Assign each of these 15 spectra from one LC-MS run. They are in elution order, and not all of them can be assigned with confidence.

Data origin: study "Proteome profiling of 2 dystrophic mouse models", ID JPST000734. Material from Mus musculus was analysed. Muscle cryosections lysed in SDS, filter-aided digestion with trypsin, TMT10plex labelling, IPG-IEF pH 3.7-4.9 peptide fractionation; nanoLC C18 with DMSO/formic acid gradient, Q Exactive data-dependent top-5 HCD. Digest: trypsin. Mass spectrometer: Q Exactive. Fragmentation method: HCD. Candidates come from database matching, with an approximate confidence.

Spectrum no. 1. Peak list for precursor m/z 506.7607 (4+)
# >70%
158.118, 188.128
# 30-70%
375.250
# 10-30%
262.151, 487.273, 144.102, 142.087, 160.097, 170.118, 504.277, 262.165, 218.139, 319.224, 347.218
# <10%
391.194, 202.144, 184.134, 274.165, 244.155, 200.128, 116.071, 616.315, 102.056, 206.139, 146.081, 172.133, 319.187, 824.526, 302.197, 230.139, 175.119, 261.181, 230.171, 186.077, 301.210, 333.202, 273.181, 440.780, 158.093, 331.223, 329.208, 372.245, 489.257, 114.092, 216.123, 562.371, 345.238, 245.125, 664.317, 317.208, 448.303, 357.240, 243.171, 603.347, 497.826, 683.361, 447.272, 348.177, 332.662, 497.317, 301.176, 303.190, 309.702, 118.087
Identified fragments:
mz,ion
175.119,y1
262.151,y2
391.194,y3
504.277,y4
603.347,y5
301.210,b1
372.245,b2
487.273,b3
616.315,b4
158.093,y1-NH3
245.125,y2-NH3
102.056,immonium E
230.171,cleaved tag
Assignment: (tmt)-AADESERGM(ox)K(succ)VIESR selected as M+1
Confidence in the match: 90%
Competing matches: none in contention

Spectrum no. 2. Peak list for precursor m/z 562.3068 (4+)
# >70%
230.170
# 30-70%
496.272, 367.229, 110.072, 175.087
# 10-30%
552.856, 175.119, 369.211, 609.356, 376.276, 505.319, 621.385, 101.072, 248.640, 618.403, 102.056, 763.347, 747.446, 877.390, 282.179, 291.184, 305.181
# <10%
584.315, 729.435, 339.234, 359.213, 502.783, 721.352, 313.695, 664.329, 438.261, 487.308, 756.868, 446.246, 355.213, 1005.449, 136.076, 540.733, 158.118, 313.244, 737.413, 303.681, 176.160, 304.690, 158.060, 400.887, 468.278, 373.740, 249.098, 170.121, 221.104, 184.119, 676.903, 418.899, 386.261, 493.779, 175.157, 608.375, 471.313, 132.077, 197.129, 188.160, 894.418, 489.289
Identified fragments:
mz,ion
376.276,y1
505.319,y2
618.403,y3
747.446,y4
552.856,y5^2+
621.385,y6^2+
359.213,b1
446.246,b2
763.347,b4
877.390,b5
1005.449,b6
487.308,y2-H2O
729.435,y4-H2O
676.903,y7-NH3^2+
101.072,immonium Q
102.056,immonium E
110.072,immonium H
230.170,cleaved tag
Assignment: (tmt)-ESDW(ox)NQHK(tmt)ELEK(tmt)
Confidence in the match: 75%
Competing matches: something unlisted (25%)

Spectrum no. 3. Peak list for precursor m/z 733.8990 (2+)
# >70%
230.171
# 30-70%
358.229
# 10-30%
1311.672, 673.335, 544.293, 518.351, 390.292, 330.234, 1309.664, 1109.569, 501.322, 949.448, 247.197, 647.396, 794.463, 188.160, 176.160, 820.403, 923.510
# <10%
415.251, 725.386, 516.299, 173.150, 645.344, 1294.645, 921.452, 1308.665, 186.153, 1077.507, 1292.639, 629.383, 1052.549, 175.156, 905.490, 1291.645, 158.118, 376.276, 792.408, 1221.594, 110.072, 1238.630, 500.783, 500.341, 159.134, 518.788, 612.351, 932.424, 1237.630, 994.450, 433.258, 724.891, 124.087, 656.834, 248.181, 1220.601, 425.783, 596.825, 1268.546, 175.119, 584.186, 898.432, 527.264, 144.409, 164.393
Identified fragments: no ion series assigned
Assignment: no peptide assigned

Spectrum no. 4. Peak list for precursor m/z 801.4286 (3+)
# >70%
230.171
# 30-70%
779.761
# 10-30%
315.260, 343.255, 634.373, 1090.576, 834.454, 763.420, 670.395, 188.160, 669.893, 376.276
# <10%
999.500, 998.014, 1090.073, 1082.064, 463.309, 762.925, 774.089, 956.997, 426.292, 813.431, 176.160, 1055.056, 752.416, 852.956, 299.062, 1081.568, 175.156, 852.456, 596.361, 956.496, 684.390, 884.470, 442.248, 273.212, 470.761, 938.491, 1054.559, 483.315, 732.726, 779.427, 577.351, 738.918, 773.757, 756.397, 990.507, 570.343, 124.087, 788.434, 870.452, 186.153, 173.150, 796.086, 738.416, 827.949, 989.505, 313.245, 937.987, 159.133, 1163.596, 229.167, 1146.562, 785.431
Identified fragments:
mz,ion
376.276,y1
463.309,y2
577.351,y3
634.373,y4
763.420,y5
834.454,y6
596.361,y7^2+
669.893,y8^2+
762.925,y10^2+
956.496,y14^2+
343.255,b1
426.292,b2-CH4SO
483.315,b3-CH4SO
570.343,b4-CH4SO
684.390,b5-CH4SO
813.431,b6-CH4SO
870.452,b7-CH4SO
999.500,b8-CH4SO
1146.562,b9-CH4SO
315.260,a1
779.761,precursor-CH4SO^3+
230.171,cleaved tag
670.395,y8^2+ isotope
956.997,y14^2+ isotope
Assignment: (tmt)-LM(ox)GSNEGEFK(tmt)AEGNSK(tmt) selected as M+1
Confidence in the match: 99%
Competing matches: none in contention

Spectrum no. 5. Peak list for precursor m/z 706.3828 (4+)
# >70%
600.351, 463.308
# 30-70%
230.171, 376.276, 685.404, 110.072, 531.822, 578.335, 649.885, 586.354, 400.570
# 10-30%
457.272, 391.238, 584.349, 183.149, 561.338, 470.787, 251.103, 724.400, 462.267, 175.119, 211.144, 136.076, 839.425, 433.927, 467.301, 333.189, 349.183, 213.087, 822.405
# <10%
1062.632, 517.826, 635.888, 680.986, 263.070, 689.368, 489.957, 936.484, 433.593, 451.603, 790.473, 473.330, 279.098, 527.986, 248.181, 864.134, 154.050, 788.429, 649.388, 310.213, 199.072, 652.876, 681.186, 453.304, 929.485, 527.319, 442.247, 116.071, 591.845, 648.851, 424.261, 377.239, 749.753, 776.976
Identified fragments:
mz,ion
376.276,y1
463.308,y2
578.335,y3
822.405,y5
467.301,b4^2+
1062.632,b5
531.822,b5^2+
600.351,b6^2+
400.570,b6^3+
649.885,b7^2+
433.593,b7^3+
685.404,b8^2+
457.272,b8^3+
790.473,b10^2+
527.319,b10^3+
689.368,y4-H2O
183.149,internal PL-CO
211.144,internal PL
263.070,internal M(ox)D
310.213,internal PLV
110.072,immonium H
230.171,cleaved tag
433.927,b7^3+ isotope
Assignment: (tmt)-K(tmt)FAQEHVAPLVSSM(ox)DEN(deam)SK(tmt) selected as M+1
Confidence in the match: 60%
Competing matches: something unlisted (40%)

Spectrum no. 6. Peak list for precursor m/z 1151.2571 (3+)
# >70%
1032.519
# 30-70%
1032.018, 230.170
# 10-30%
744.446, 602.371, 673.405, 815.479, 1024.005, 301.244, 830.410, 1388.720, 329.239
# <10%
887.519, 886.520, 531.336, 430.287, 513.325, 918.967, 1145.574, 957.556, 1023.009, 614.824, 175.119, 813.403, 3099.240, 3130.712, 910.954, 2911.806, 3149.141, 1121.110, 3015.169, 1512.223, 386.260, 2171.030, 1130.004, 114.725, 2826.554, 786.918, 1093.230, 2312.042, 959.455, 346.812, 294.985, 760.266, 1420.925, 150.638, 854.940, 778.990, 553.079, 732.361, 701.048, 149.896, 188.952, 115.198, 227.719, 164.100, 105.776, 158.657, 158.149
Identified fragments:
mz,ion
175.119,y1
830.410,y8
959.455,y9
614.824,y11^2+
854.940,y15^2+
918.967,y16^2+
1032.018,y18^2+
329.239,b1
430.287,b2
531.336,b3
602.371,b4
673.405,b5
744.446,b6
815.479,b7
886.520,b8
957.556,b9
1388.720,b13
1023.009,y18-H2O^2+
513.325,b3-H2O
301.244,a1
230.170,cleaved tag
887.519,b8 isotope
1032.519,y18^2+ isotope
Assignment: (tmt)-VTTAAAAAATSQDPEQHLTELREPASGTNQR selected as M+1
Confidence in the match: 99%
Competing matches: none in contention

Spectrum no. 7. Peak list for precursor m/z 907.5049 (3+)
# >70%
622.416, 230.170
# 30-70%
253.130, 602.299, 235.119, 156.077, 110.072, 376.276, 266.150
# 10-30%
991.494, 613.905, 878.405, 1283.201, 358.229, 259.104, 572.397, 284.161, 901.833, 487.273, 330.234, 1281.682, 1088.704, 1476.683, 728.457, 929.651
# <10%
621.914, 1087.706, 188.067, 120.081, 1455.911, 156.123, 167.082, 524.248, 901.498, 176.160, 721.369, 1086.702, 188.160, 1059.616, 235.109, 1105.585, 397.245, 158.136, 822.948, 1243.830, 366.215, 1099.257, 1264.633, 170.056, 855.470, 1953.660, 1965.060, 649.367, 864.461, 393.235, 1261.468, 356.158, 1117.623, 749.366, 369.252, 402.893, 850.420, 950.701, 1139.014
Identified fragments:
mz,ion
376.276,y1
572.397,y3
929.651,y4
1243.830,y7
622.416,y7^2+
1455.911,y9
728.457,y9^2+
1059.616,y14^2+
358.229,b1
487.273,b2
602.299,b3
749.366,b4
878.405,b5
991.494,b6
1476.683,b10
613.905,y7-NH3^2+
330.234,a1
721.369,a4
850.420,a5
901.498,precursor-NH3^3+
120.081,immonium F
230.170,cleaved tag
901.833,precursor-NH3^3+ isotope
Assignment: (tmt)-QEDFELLC(cam)PDGTRK(tmt)PVK(tmt) selected as M+1
Confidence in the match: 90%
Competing matches: none in contention

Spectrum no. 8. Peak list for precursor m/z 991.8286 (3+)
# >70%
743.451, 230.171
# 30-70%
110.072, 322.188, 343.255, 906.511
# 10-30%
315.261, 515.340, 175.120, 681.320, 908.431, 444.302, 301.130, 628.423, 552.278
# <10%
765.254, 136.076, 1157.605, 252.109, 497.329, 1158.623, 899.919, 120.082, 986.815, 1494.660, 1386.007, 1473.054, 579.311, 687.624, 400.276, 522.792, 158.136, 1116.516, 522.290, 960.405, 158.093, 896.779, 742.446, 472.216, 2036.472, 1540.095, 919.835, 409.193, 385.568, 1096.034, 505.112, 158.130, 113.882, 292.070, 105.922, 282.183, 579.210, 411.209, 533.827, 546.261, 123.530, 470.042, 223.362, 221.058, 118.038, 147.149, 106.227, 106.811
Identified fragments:
mz,ion
175.120,y1
322.188,y2
552.278,y4
681.320,y5
908.431,y13^2+
343.255,b1
444.302,b2
515.340,b3
628.423,b4
743.451,b5
906.511,b6
522.290,b7^2+
579.311,b8^2+
158.093,y1-NH3
899.919,y13-NH3^2+
497.329,b3-H2O
315.261,a1
252.109,internal HN
301.130,internal YH
110.072,immonium H
120.082,immonium F
136.076,immonium Y
230.171,cleaved tag
522.792,b7^2+ isotope
Assignment: (tmt)-LTALDYHNPSGFNC(cam)K(tmt)DETEFR selected as M+1
Confidence in the match: 99%
Competing matches: none in contention

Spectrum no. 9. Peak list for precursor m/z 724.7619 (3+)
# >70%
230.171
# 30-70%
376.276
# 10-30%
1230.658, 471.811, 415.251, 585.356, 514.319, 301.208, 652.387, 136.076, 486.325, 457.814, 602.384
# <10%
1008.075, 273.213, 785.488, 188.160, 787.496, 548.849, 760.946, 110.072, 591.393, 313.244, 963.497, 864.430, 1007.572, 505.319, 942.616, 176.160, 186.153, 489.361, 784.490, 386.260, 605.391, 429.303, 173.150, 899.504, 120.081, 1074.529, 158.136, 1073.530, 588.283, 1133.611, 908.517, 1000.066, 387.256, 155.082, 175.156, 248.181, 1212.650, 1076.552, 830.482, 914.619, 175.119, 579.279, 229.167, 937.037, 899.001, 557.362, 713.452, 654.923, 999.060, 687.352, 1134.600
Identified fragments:
mz,ion
376.276,y1
505.319,y2
652.387,y3
864.430,y5
963.497,y6
1133.611,y8
1230.658,y9
301.208,b1
415.251,b2
514.319,b3
585.356,b4
942.616,b5
471.811,b5^2+
548.849,b7^2+
605.391,b8^2+
654.923,b9^2+
760.946,b11^2+
899.001,b13^2+
1212.650,y9-H2O
273.213,a1
387.256,a2
486.325,a3
557.362,a4
914.619,a5
155.082,internal PG
429.303,internal AK(tmt)
579.279,internal PGLVD(-h2o)D
120.081,immonium F
230.171,cleaved tag
899.504,b13^2+ isotope
Assignment: (tmt)-ANVAK(tmt)PGLVD(-h2o)DFEK(tmt)
Confidence in the match: 45%
Competing matches: (tmt)-ANVAK(tmt)PGLVDD(-h2o)FEK(tmt) (45%)

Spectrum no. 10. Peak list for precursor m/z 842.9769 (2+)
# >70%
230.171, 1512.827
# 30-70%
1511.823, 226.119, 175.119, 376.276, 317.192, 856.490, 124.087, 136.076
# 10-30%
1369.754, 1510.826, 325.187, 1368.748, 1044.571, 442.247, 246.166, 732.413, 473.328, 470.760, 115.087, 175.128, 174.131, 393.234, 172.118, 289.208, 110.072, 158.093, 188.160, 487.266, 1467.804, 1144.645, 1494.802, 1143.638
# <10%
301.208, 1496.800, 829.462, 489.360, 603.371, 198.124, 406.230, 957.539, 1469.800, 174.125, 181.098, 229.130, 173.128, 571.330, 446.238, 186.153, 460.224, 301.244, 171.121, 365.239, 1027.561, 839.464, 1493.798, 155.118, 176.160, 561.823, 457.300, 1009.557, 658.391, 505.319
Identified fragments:
mz,ion
175.119,y1
317.192,y3
446.238,y4
658.391,y6
856.490,y8
957.539,y9
1044.571,y10
1143.638,y11
301.208,b1
829.462,b6
1027.561,b8
1368.748,b11
1510.826,b13
158.093,y1-NH3
229.130,y2-NH3
839.464,y8-NH3
470.760,y9-NH3^2+
1009.557,b8-H2O
1493.798,b13-NH3
230.171,cleaved tag
1144.645,y11 isotope
1369.754,b11 isotope
Assignment: (tmt)-AP(ox)QVSTPTLVEAAR
Confidence in the match: 70%
Competing matches: something unlisted (30%)

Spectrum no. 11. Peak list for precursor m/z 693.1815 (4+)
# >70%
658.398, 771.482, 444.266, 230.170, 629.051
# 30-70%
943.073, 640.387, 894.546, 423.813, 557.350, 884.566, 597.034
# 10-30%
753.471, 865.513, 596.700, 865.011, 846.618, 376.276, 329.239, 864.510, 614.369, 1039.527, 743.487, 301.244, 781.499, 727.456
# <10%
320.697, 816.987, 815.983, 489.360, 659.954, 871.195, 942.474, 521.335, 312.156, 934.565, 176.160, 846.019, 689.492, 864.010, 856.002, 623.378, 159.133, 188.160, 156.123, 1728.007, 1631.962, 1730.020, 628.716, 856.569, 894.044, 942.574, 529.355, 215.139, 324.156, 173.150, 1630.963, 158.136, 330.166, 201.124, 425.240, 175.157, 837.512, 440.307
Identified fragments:
mz,ion
376.276,y1
489.360,y2
846.618,y3
423.813,y3^2+
659.954,y5^2+
440.307,y5^3+
781.499,y7^2+
521.335,y7^3+
846.019,y8^2+
894.546,y9^2+
596.700,y9^3+
943.073,y10^2+
629.051,y10^3+
329.239,b1
444.266,b2
557.350,b3
658.398,b4
771.482,b5
884.566,b6
837.512,y8-NH3^2+
934.565,y10-NH3^2+
640.387,b4-H2O
753.471,b5-H2O
301.244,a1
529.355,a3
743.487,a5
856.569,a6
215.139,internal IT
312.156,internal DIT-H2O
324.156,internal PPE
330.166,internal DIT
942.474,internal PENEK(tmt)D
230.170,cleaved tag
597.034,y9^3+ isotope
Assignment: (tmt)-VDITLLPPENEK(tmt)DK(tmt)LK(tmt) selected as M+1
Confidence in the match: 99%
Competing matches: none in contention

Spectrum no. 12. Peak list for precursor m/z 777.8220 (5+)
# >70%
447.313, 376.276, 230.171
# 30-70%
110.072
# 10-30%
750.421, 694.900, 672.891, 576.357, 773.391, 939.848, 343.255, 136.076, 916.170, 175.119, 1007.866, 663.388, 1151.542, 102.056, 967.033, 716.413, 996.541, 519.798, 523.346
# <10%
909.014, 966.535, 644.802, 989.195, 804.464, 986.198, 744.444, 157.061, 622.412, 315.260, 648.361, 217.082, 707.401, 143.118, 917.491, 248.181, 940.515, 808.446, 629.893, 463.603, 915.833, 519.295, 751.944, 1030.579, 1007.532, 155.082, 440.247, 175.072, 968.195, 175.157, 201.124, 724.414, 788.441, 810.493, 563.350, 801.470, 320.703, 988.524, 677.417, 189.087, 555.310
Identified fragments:
mz,ion
376.276,y1
447.313,y2
576.357,y3
663.388,y4
750.421,y5
555.310,b3
694.900,b8^2+
463.603,b8^3+
909.014,b12^2+
966.535,b13^2+
915.833,b20^3+
988.524,b22^3+
1007.532,b23^3+
917.491,y15-NH3^2+
157.061,internal SS-H2O
175.072,internal SS
189.087,internal TS
201.124,internal SI
217.082,internal DT
102.056,immonium E
110.072,immonium H
230.171,cleaved tag
916.170,b20^3+ isotope
967.033,b13^2+ isotope
1007.866,b23^3+ isotope
Assignment: (tmt)-THSITFK(tmt)DLSIDDTSQIRVEAM(ox)GISSEAK(tmt) selected as M+2
Confidence in the match: 85%
Competing matches: something unlisted (15%)

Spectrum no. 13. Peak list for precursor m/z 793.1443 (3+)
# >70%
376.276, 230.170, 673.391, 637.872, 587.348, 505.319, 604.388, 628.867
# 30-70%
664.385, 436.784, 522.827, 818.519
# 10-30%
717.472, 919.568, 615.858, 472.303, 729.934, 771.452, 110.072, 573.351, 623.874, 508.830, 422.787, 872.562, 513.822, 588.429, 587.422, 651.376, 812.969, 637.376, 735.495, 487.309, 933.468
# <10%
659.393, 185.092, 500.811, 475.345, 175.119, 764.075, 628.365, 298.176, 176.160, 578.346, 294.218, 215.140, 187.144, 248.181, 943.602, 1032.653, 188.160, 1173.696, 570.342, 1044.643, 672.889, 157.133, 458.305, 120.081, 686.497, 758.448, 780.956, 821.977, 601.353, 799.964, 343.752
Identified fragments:
mz,ion
376.276,y1
505.319,y2
604.388,y3
717.472,y4
818.519,y5
919.568,y6
1032.653,y7
294.218,b1^2+
686.497,b2
343.752,b2^2+
872.562,b4
436.784,b4^2+
943.602,b5
472.303,b5^2+
1044.643,b6
522.827,b6^2+
1173.696,b7
587.348,b7^2+
637.872,b8^2+
673.391,b9^2+
729.934,b10^2+
487.309,y2-H2O
513.822,b6-H2O^2+
578.346,b7-H2O^2+
628.867,b8-H2O^2+
664.385,b9-H2O^2+
771.452,b11-H2O^2+
821.977,b12-H2O^2+
187.144,internal LT-CO
215.140,internal LT
230.170,cleaved tag
Assignment: (tmt)-K(tmt)VGEATETALTTLVEK(tmt)
Confidence in the match: 99%
Competing matches: none in contention

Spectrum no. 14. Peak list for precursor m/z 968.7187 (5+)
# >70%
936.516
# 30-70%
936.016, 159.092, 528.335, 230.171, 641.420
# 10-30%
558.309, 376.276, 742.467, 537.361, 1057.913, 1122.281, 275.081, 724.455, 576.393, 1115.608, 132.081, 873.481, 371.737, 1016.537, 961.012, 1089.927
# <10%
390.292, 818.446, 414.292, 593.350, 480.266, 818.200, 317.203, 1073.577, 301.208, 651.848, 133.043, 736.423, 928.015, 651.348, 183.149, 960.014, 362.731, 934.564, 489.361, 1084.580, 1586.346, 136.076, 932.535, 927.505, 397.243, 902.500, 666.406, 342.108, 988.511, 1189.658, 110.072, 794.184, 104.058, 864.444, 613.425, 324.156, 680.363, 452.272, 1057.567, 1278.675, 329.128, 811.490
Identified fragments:
mz,ion
376.276,y1
489.361,y2
576.393,y3
736.423,y4
873.481,y5
988.511,y6
1089.927,y22^3+
1122.281,y23^3+
301.208,b1
414.292,b2
528.335,b3
641.420,b4
742.467,b5
902.500,b6
1016.537,b7
1115.608,b8
724.455,b5-H2O
613.425,a4
324.156,internal PPE
110.072,immonium H
133.043,immonium C(cam)
159.092,immonium W
230.171,cleaved tag
Assignment: (tmt)-ALNLTC(cam)NVWGDPPPEVSWLK(tmt)NEK(tmt)PLTSDDHC(cam)SLK(tmt) selected as M+2
Confidence in the match: 90%
Competing matches: (tmt)-ALNLTC(cam)NVWGDPPPEVSWLK(tmt)N(deam)EK(tmt)PLTSDDHC(cam)SLK(tmt) selected as M+1 (10%)

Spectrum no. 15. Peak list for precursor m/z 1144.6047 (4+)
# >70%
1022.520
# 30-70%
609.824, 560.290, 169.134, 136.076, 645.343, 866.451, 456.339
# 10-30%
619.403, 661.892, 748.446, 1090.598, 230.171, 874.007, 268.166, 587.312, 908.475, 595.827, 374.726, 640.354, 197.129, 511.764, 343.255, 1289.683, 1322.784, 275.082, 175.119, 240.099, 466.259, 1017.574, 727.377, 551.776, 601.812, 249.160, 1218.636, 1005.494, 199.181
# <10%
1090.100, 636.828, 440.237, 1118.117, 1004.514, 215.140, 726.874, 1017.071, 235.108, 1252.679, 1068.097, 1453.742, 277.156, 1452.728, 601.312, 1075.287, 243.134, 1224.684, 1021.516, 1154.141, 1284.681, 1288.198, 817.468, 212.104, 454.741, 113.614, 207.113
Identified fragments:
mz,ion
175.119,y1
440.237,y3
640.354,y5
866.451,y7
1322.784,y9
661.892,y9^2+
874.007,y13^2+
1017.071,y16^2+
1118.117,y18^2+
343.255,b1
456.339,b2
619.403,b3
748.446,b4
908.475,b5
1022.520,b6
1218.636,b8
1289.683,b9
1004.514,b6-H2O
1005.494,b6-NH3
169.134,internal PV-CO
197.129,internal PV
207.113,internal AY-CO
212.104,internal NP
215.140,internal IE-CO
235.108,internal AY
243.134,internal IE
249.160,internal LY-CO
268.166,internal PVA
275.082,internal C(cam)N
277.156,internal LY
136.076,immonium Y
230.171,cleaved tag
1017.574,y16^2+ isotope
Assignment: (tmt)-LLYEC(cam)NPVAYIIEQAGGM(ox)ATTGTQPVLDVK(tmt)PESIHQR selected as M+2
Confidence in the match: 90%
Competing matches: none in contention